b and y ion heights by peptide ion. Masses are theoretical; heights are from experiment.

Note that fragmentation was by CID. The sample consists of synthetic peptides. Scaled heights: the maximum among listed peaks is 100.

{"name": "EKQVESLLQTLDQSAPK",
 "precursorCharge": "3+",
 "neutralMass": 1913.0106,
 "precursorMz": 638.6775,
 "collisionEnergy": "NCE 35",
 "moz": [244.1656,315.2027,379.7058,402.2347,407.7189,430.2296,464.2609,485.2718,494.2589,528.2902,530.2933,550.8010,578.8140,607.3430,614.3144,645.3203,650.8590,692.8696,701.3464,715.3803,756.8989,758.4043,764.9145,800.4149,814.4305,828.9438,835.9334,859.4520,884.4598,927.5146,987.5106,1055.5731],
 "ab": [26,15,4,11,2,4,9,11,15,15,9,9,17,11,13,46,4,11,4,11,11,24,4,43,9,9,100,22,9,9,11,2],
 "ion": ["y2","y3","y7^2","y4","b7^2","y8^2","b8^2","b4","y9^2","b9^2","y5","y10^2","b10^2","y11^2","b5","y6","y12^2","b12^2","b6","y13^2","b13^2","y7","y14^2","b14^2","b7","y15^2","b15^2","y8","b16^2","b8","y9","b9"]}

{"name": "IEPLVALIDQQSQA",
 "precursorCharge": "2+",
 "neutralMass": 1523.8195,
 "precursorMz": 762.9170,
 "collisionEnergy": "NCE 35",
 "moz": [243.1339,305.1456,433.2041,453.2708,552.3392,561.2627,623.3763,676.2897,736.4603,789.3737,849.5444,902.4578,964.5714,973.4949,1072.5634,1092.6299,1220.6885,1307.7206],
 "ab": [1,1,3,4,26,4,31,73,38,30,100,35,4,35,7,3,4,2],
 "ion": ["b2","y3","y4","b4","b5","y5","b6","y6","b7","y7","b8","y8","b9","y9","y10","b10","b11","b12"]}

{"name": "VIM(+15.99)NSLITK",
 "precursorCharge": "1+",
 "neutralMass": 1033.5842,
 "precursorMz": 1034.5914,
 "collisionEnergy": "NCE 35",
 "moz": [360.1952,361.2445,474.3286,561.3607,674.3542,675.4036,787.4382,822.4390,888.4859,935.5230],
 "ab": [15,15,39,77,100,57,78,49,35,9],
 "ion": ["b3","y3","y4","y5","b6","y6","b7","y7","b8","y8"]}

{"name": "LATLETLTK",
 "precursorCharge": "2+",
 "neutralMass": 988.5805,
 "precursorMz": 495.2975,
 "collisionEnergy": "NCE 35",
 "moz": [185.1284,248.1605,286.1761,403.2369,462.2922,591.3348,704.4189,805.4666,843.4822,876.5037],
 "ab": [21,4,11,18,11,29,21,100,4,7],
 "ion": ["b2","y2","b3","y7^2","y4","y5","y6","y7","b8","y8"]}

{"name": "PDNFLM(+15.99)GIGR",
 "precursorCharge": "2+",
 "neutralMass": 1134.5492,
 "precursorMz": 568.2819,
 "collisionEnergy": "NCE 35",
 "moz": [175.1190,213.0870,232.1404,327.1299,331.6863,345.2245,402.2459,405.2206,462.2420,474.1983,519.7555,549.2814,587.2824,662.3654,734.3178,791.3392,809.4338,904.4233,923.4767,961.4448,1038.5037],
 "ab": [4,24,49,34,1,7,88,5,6,30,5,100,14,99,15,3,40,19,58,3,23],
 "ion": ["y1","b2","y2","b3","y6^2","y3","y4","y7^2","y8^2","b4","y9^2","y5","b5","y6","b6","b7","y7","b8","y8","b9","y9"]}

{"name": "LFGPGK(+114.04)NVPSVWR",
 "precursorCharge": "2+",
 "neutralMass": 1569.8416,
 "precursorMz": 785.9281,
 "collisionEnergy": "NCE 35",
 "moz": [261.1598,318.1812,357.7003,361.1983,372.2136,415.2340,429.2350,460.2667,464.2560,472.2554,547.2987,550.3040,556.2984,578.8147,605.8326,627.3411,644.3515,655.8518,698.8723,714.3933,729.3860,743.4199,828.4363,857.4628,927.5047,1024.5575,1099.6007,1111.5895,1156.6222,1210.6578,1253.6749,1310.6964,1396.7372],
 "ab": [4,3,2,11,2,1,2,5,2,2,8,4,3,5,3,46,76,100,6,19,46,28,5,30,29,6,4,4,3,7,3,4,4],
 "ion": ["b2","b3","b6^2","y2","y6^2","b4","y7^2","y3","b8^2","b5","y4","y8^2","b10^2","y9^2","b11^2","y10^2","y5","y11^2","b12^2","b6","y12^2","y6","b7","y7","b8","b9","y8","b10","y9","b11","y10","y11","b12"]}

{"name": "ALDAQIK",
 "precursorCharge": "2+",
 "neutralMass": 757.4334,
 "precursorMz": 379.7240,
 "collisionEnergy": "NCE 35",
 "moz": [185.1284,260.1969,300.1554,344.2054,371.1925,459.2926,574.3195,612.3351,687.4036],
 "ab": [28,1,4,2,2,6,100,2,2],
 "ion": ["b2","y2","b3","y6^2","b4","y4","y5","b6","y6"]}

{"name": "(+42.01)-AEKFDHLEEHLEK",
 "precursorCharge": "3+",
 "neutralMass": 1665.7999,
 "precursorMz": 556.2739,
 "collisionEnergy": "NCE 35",
 "moz": [186.0999,195.1234,243.0975,259.6341,276.1554,317.1476,328.1741,371.1925,385.6770,389.2395,442.2191,449.2375,506.7404,518.2609,526.2984,571.2617,575.2804,633.2878,639.7911,648.8146,655.3409,696.3331,712.8621,760.8544,770.3468,777.3834,784.3835,883.4308,897.4677,1012.4734,1141.5160],
 "ab": [2,1,7,3,5,2,2,19,61,7,14,35,19,52,28,18,13,26,30,43,19,35,18,100,49,11,52,5,14,1,1],
 "ion": ["b3^2","y3^2","b2","b4^2","y2","b5^2","y5^2","b3","b6^2","y3","b7^2","y7^2","b8^2","b4","y4","b9^2","y9^2","b5","b10^2","y10^2","y5","b11^2","y11^2","b12^2","b6","y12^2","y6","b7","y7","b8","b9"]}

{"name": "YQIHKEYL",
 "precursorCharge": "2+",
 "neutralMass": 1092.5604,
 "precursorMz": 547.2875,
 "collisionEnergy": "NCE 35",
 "moz": [292.1292,295.1652,335.6872,345.1845,400.2085,401.7265,405.2133,424.2078,465.7558,481.7402,552.3028,670.3671,689.3617,799.4097,802.4457,962.4730],
 "ab": [47,10,1,1,4,4,8,2,19,100,4,6,42,14,55,5],
 "ion": ["b2","y2","b5^2","y5^2","b6^2","y6^2","b3","y3","y7^2","b7^2","y4","b5","y5","b6","y6","b7"]}